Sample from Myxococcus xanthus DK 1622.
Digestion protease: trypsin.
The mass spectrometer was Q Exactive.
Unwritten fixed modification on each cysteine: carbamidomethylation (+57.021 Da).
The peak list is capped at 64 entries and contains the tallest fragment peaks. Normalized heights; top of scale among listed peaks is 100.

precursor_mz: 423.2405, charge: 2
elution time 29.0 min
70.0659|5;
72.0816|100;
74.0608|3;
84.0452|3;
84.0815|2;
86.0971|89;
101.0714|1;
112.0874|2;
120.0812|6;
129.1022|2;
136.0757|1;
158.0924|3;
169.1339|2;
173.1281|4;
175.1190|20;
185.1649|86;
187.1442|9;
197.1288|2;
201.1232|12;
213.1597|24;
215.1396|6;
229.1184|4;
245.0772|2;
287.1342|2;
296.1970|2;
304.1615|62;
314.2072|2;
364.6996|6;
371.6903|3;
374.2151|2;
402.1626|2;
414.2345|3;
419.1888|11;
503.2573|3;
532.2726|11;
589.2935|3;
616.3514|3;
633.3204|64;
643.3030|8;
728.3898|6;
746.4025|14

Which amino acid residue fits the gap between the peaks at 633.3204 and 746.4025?
Gap 113.0821: leucine or isoleucine (L/I), residue mass 113.0841.

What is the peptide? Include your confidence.
VLTLDER (confidence 0.99)

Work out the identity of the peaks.
immonium V (72.0816) | immonium T (74.0608) | immonium E-H2O (84.0452) | immonium L/I (86.0971) | immonium R-NH3 (112.0874) | y1-NH3 (158.0924) | y1 (175.1190) | a2 (185.1649) | int(LT-CO) (187.1442) | int(LT-H2O) (197.1288) | int(LD-CO) (201.1232) | b2 (213.1597) | int(LT) (215.1396) | int(LD) (229.1184) | int(DE) (245.0772) | y2-NH3 (287.1342) | b3-H2O (296.1970) | y2 (304.1615) | b3 (314.2072) | y6-H2O(2+) (364.6996) | y3-NH3 (402.1626) | precursor-H2O(2+) (414.2345) | y3 (419.1888) | y4 (532.2726) | y5 (633.3204) | y6-H2O (728.3898) | y6 (746.4025)

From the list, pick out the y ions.
y1, y2, y3, y4, y5 and y6.

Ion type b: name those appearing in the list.
b2 and b3.

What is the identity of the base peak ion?
Peak at m/z 72.0816, assigned immonium V: the immonium ion of valine.